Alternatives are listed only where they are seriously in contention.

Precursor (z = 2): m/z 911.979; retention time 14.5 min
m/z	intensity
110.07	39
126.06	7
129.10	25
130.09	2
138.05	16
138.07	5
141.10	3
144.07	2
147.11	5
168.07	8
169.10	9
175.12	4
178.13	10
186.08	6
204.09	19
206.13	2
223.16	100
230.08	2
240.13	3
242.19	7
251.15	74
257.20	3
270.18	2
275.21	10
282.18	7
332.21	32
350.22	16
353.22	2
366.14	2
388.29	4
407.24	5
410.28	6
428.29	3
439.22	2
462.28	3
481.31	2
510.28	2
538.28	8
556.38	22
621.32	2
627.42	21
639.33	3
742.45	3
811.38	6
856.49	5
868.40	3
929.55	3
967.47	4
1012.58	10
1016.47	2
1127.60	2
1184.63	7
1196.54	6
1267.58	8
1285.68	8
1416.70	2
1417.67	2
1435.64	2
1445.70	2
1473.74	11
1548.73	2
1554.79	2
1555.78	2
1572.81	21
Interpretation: HIVGMTGDGVNDAPALKK
Confidence in the match: 99%
Other contenders: nothing close
Elemental formula: C78H131N23O25S; Share of listed intensity explained: 83%; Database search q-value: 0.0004; Neutral mass: 1821.943 Da
What each peak is: y_1 at 147.11, y_2 at 275.21, y_3 at 388.29, y_5 at 556.38, y_6 at 627.42, y_7 at 742.45, y_8 at 856.49, y_10 at 1012.58, y_11 at 1127.60, y_12 at 1184.63, y_13 at 1285.68, y_14 at 1416.70, y_15 at 1473.74, y_16 at 1572.81, b_2 at 251.15, b_3 at 350.22, b_4 at 407.24, b_5 at 538.28, b_6 at 639.33, b_8 at 811.38, b_9 at 868.40, b_10 at 967.47, b_12 at 1196.54, b_13 at 1267.58, y_1-H2O at 129.10, y_1-NH3 at 130.09, y_2-H2O at 257.20, y_16-H2O at 1554.79, y_16-NH3 at 1555.78, b_3-H2O at 332.21, b_6-H2O at 621.32, a_2 at 223.16, a_5 at 510.28, int(AP-CO) at 141.10, int(AP) at 169.10, int(ND) at 230.08, int(APA) at 240.13, int(LK) at 242.19, int(IVG) at 270.18, int(PAL) at 282.18, int(APAL) at 353.22, int(PALK) at 410.28, immonium H at 110.07

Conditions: Protein cleavage by trypsin. Instrument = Q Exactive.